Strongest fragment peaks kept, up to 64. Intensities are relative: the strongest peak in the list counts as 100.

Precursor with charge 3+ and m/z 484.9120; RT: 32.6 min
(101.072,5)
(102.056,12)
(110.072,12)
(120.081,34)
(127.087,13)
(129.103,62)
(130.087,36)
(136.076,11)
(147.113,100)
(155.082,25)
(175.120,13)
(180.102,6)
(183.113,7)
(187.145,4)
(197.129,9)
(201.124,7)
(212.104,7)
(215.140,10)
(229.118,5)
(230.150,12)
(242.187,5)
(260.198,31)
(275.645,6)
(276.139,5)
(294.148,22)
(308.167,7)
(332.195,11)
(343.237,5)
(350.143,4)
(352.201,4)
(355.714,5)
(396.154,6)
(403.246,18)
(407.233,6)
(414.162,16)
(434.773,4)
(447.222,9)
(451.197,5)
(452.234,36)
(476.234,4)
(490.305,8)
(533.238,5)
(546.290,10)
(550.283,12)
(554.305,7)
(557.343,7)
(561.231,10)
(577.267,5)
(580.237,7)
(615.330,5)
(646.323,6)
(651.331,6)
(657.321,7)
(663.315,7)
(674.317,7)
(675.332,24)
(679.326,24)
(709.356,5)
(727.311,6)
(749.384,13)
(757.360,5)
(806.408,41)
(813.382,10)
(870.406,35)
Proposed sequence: RFVM(ox)EVEVDGQK (confidence 0.99)
Modifications: oxidation on M4
Calculated mass: 1451.7079 Da
Precursor error: +4.3 ppm
Explained intensity: 44%
Backbone bonds with an ion: 8 of 11
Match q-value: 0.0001
Precursor neutral mass: 1451.714 Da
Order not fixed by the main ion series: R1-V3, G10-Q11
Annotated peaks: 101.072 [imm(Q)]; 102.056 [imm(E)]; 120.081 [imm(F)]; 129.103 [y1-H2O]; 130.087 [y1-NH3]; 147.113 [y1]; 275.645 [b4^2]; 332.195 [y3]; 403.246 [b3]; 447.222 [y4]; 546.290 [y5]; 550.283 [b4]; 615.330 [b5-CH4SO]; 651.331 [a5]; 657.321 [y6-H2O]; 675.332 [y6]; 679.326 [b5]

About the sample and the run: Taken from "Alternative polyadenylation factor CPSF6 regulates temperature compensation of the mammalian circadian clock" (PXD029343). The sample is from Homo sapiens. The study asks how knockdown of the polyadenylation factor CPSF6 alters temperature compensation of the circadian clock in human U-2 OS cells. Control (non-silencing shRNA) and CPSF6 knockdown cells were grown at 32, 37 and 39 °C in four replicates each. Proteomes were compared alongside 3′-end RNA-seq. The sample: strain: U-2 OS; material: cells. Proteins were digested with trypsin. MS instrument: Q Exactive HF | fragmentation: HCD.